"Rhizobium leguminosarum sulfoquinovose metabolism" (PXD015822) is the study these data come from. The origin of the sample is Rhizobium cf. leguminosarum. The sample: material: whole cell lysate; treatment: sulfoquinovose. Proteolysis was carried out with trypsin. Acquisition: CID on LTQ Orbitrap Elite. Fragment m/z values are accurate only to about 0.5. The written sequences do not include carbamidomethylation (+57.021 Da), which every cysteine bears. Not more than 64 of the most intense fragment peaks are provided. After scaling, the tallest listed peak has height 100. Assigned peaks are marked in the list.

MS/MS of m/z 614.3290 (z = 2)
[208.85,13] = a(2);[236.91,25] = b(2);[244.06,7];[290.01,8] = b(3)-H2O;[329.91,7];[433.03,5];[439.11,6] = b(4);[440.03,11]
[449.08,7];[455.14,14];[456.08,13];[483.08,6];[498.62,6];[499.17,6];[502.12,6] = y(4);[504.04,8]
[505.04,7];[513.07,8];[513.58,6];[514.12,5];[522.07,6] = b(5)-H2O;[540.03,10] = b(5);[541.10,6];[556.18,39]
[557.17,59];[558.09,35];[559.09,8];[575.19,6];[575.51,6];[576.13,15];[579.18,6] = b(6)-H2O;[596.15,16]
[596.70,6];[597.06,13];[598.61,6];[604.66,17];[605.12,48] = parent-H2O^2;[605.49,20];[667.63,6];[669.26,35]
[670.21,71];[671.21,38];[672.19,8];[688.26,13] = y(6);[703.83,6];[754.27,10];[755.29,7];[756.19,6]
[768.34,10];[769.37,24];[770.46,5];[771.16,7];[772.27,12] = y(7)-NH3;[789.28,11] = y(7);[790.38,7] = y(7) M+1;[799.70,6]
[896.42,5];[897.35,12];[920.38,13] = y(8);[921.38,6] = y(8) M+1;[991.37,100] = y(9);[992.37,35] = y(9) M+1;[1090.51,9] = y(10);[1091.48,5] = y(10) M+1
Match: HVAMTGEITLR (prob. 99%)
Formula: C52H90N16O16S
Calculated monoisotopic mass: 1226.6441 Da
Mass error: -0.6 ppm
Intensity explained: 35%
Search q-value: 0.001
Residues the ladder does not order: G6-E7, I8-R11